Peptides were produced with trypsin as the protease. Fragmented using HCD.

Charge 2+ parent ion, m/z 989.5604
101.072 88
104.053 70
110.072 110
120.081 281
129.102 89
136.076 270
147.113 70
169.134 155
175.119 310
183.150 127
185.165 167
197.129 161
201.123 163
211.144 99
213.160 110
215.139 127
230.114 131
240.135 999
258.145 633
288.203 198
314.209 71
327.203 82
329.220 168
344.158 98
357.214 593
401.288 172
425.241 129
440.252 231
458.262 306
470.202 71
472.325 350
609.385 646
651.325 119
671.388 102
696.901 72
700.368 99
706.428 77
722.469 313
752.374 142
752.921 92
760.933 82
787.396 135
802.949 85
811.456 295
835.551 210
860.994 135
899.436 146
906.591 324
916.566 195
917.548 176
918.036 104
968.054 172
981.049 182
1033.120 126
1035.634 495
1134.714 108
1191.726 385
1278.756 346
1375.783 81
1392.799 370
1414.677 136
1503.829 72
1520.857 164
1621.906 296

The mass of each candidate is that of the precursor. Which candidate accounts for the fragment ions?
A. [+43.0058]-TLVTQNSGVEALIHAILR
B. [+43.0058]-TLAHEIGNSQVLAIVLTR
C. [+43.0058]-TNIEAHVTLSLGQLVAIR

A

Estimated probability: 0.99
Peak identities:
ion	m/z
imm Q	101.07
imm H	110.07
y1	175.12
int LV-28	185.17
int VT	201.12
int LV	213.16
int TQ	230.11
b2-18	240.14
b2	258.15
y2	288.20
int LVT	314.21
a3	329.22
int TQN	344.16
b3	357.21
y3	401.29
b4-18	440.25
b4	458.26
y4	472.33
y5	609.39
y13^2+	696.90
b6	700.37
y6	722.47
y14^2+	760.93
b7	787.40
y15-17^2+	802.95
y15^2+	811.46
y7	835.55
y16^2+	860.99
y8	906.59
precursor-17^2+	981.05
y9	1035.63
y11	1191.73
y12	1278.76
y13-17	1375.78
y13	1392.80
y14-17	1503.83
y14	1520.86
y15	1621.91